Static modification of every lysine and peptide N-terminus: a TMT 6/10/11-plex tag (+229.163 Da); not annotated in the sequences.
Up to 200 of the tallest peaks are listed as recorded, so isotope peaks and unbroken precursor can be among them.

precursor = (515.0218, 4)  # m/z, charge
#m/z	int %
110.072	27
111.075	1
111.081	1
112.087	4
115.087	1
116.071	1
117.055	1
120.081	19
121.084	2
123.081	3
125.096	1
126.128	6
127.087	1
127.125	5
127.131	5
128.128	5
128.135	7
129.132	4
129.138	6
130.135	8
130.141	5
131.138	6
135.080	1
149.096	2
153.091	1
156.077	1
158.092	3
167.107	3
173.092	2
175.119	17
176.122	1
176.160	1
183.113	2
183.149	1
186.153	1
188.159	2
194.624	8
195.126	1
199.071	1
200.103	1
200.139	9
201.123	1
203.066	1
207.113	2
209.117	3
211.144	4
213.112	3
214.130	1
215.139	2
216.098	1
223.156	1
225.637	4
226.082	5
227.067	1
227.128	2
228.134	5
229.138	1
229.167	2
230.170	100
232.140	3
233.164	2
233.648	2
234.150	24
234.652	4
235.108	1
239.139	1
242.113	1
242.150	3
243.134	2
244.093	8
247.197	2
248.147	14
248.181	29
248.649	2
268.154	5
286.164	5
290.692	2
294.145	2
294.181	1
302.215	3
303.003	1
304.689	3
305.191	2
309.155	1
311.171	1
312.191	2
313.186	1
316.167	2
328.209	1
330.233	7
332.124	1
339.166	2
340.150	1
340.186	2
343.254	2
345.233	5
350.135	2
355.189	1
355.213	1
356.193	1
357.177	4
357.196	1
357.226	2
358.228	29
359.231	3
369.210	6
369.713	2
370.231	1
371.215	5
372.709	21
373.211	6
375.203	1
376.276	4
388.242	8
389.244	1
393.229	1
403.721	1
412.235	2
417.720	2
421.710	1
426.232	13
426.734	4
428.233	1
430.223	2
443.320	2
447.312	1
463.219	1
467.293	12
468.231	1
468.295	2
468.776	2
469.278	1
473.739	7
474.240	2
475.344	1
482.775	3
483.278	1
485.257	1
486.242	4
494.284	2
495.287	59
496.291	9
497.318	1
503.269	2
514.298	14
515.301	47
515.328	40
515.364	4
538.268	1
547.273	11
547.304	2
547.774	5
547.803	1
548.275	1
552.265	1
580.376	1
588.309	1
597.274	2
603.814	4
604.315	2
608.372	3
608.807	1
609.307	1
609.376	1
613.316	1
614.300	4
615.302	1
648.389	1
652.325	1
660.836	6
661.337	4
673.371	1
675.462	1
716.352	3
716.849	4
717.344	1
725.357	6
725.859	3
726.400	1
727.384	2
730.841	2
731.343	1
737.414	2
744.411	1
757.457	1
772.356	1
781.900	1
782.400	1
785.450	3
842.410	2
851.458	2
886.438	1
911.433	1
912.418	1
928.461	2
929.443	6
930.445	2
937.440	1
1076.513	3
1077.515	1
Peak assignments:
ion	m/z
y1 +R	175.12
y3 +GR	388.24
y3^2+	194.62
y4 +D	503.27
y5^2+ +Q	316.17
y6 +L	744.41
y6^2+	372.71
y7^2+ +D	430.22
y8^2+ +S	473.74
y9^2+ +F	547.27
y10^2+ +L	603.81
y11^2+ +N	660.84
y12^2+ +E	725.36
y13^2+ +I	781.90
b1 +Q	358.23
b2 +H	495.29
b2^2+	248.15
b3 +I	608.37
b3^2+	304.69
b4 +E	737.41
b4^2+	369.21
b5 +N	851.46
b5^2+	426.23
b6^2+ +L	482.78
y1-17	158.09
y3-18	370.23
y3-17	371.22
y4-18	485.26
y4-17	486.24
y4-18^2+	243.13
y5-18	613.32
y5-17	614.30
y6-18	726.40
y6-17	727.38
y7-17	842.41
y7-17^2+	421.71
y8-18	928.46
y8-17	929.44
y9-17	1076.51
y9-18^2+	538.27
y11-17^2+	652.33
y12-18^2+	716.35
y12-17^2+	716.85
b2-18^2+	239.14
b5-17^2+	417.72
b7-18^2+	547.30
a1	330.23
a2	467.29
a3	580.38
int. NL-28	200.14
int. SD	203.07
int. FS-28	207.11
int. GR	214.13
int. EN-28	216.10
int. EN-18	226.08
int. NL	228.13
int. FS	235.11
int. LQ	242.15
int. EN	244.09
int. FSD-18	332.12
int. IEN-18	339.17
int. FSD	350.14
int. IEN	357.18
int. NLF	375.20
int. LFSD	463.22
H immonium	110.07
R-17 immonium	112.09
F immonium	120.08
cleaved tag	230.17
reporter	126.13
reporter	127.13
reporter	127.13
reporter	128.13
reporter	128.14
reporter	129.13
reporter	129.14
reporter	130.14
reporter	130.14
reporter	131.14
H immonium iso1	111.08
F immonium iso1	121.08
y1 iso1	176.12
y3^2+ iso1	195.13
int. NL iso1	229.14
b2^2+ iso1	248.65
b3^2+ iso1	305.19
b1 iso1	359.23
b4^2+ iso1	369.71
y6^2+ iso1	373.21
y3 iso1	389.24
b5^2+ iso1	426.73
a2 iso1	468.30
y8^2+ iso1	474.24
b6^2+ iso1	483.28
b2 iso1	496.29
y9^2+ iso1	547.77
b7-18^2+ iso1	547.80
y9^2+ iso2	548.28
y10^2+ iso1	604.32
b3 iso1	609.38
y5-17 iso1	615.30
y11^2+ iso1	661.34
y12-17^2+ iso1	717.34
y12^2+ iso1	725.86
y13^2+ iso1	782.40
y8-17 iso1	930.45
y9-17 iso1	1077.52
Match: QHIENLFSDLQDGRR
Certainty: confident, 99%
Mods: only the fixed ones
Molecular formula: C85[13C]4H142N27[15N]O28
Theoretical neutral mass: 2056.0653 Da
Share of listed intensity explained: 67%
Protein: Dystrophin (DMD, A0A9L0RJK9)
Position in protein: 35-49
Taxon: Equus caballus
Neutral mass: 2056.058 Da
Order taken from the database: G13-R14

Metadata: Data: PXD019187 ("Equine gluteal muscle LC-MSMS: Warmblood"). Species sampled: Equus caballus. The study asks which molecular changes drive myofibrillar myopathy (MFM) in Warmblood horses. Gluteus medius biopsies from 5 MFM and 4 control Warmblood horses were profiled by TMT10 quantitative proteomics alongside a separate mRNA-seq dataset. The sample: strain: Warmblood; material: gluteus medius muscle; mixed groups: myofibrillar myopathy and control horses in one TMT10 set; extract: RIPA buffer protein extract, tryptic peptides. Protease used: trypsin. MS/MS acquired on Q Exactive HF.